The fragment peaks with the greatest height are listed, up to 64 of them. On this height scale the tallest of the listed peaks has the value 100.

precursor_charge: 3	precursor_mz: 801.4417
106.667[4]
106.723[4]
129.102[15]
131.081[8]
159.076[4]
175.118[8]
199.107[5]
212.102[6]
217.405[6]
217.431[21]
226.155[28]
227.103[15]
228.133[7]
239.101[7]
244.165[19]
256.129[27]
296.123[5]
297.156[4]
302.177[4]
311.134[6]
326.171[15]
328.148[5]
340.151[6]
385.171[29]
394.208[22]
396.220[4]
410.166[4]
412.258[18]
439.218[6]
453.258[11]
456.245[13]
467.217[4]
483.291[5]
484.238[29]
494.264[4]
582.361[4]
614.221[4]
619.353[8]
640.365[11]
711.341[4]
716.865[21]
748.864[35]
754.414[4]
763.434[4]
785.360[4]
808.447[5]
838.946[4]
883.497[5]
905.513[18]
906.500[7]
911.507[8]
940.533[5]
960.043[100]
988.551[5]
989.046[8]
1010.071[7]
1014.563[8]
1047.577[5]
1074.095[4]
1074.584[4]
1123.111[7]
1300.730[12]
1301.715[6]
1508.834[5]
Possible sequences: {"(cam)-TPEVPPAQPKPGVAAPPEVAPAPK": "fairly high, 85%"}
Modifications: carbamidomethylation on the N-terminus | Mass error: +1.1 ppm | Protein match: Protein PRRC2C (PRRC2C, Q9Y520) | Protein's organism: Homo sapiens | Observed mass: 2401.303 Da
Peak labels:
y1-H2O	129.10
a1	131.08
b1	159.08
int. PE-CO	199.11
y2-H2O	226.16
int. PE	227.10
a2	228.13
y2	244.17
b2	256.13
int. PAQ	297.16
int. PEV	326.17
b3	385.17
int. PPAQ	394.21
y8-NH3 2+	396.22
y4	412.26
y9 2+	453.26
a4	456.25
y5	483.29
b4	484.24
y6	582.36
int. PPAQPK	619.35
y16 2+	763.43
y8	808.45
y9	905.51
y19 2+	911.51
y20 2+	960.04
y11	1047.58
y22 2+	1074.10
y14	1300.73
y16-NH3	1508.83

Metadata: Sample source (organism): Homo sapiens. The study maps RNA-binding proteins (the RBPome) of primary T helper cells by UV crosslinking followed by oligo-dT RNA interactome capture and orthogonal organic phase separation. This human RNA interactome capture subset compares UV-crosslinked with non-crosslinked CD4+ T cell blasts cultured under TH0 conditions from separate donors, plus one induced regulatory T cell sample. Peptides were generated by digestion with trypsin. Instrument = Q Exactive HF; fragmentation = HCD.